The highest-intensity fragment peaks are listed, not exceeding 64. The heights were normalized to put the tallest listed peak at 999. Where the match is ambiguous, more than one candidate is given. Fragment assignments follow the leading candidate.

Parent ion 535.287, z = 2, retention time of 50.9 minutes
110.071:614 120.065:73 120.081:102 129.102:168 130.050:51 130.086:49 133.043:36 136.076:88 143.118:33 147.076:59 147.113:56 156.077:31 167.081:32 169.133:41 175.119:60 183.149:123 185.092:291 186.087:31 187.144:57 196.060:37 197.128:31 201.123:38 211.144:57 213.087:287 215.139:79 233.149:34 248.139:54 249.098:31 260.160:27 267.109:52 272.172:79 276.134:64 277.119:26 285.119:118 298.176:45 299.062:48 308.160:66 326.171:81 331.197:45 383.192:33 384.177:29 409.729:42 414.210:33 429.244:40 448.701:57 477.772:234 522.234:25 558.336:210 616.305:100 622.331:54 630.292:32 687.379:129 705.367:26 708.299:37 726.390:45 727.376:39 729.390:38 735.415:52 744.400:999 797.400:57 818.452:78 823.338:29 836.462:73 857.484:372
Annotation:
147.11 → y1
331.20 → y3
558.34 → y5
687.38 → y6
744.40 → y7
857.48 → y8
429.24 → y8²⁺
477.77 → y9²⁺
213.09 → b2
326.17 → b3
383.19 → b4
129.10 → y1-H2O
130.09 → y1-NH3
726.39 → y7-H2O
727.38 → y7-NH3
308.16 → b3-H2O
185.09 → a2
298.18 → a3
183.15 → internal PL-CO
211.14 → internal PL
414.21 → internal GEAR
Sequence: DPLGEARPSK
Confidence: 0.99
Other contenders: none
Modified residues: none; Chemical formula: C45H76N14O16; Theoretical neutral mass: 1068.5564 Da; Share of listed intensity explained: 55%; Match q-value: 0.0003; Peptide ends: one end was not made by the enzyme; Stretches of unproven order: A6-R7, P8-S9

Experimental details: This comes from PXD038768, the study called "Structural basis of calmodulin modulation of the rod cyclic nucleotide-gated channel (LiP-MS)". The sample was prepared from Bos taurus. Recorded for this sample: material: rod outer segment membranes. Digestion enzyme: trypsin. Acquired on Orbitrap Exploris 480 with HCD.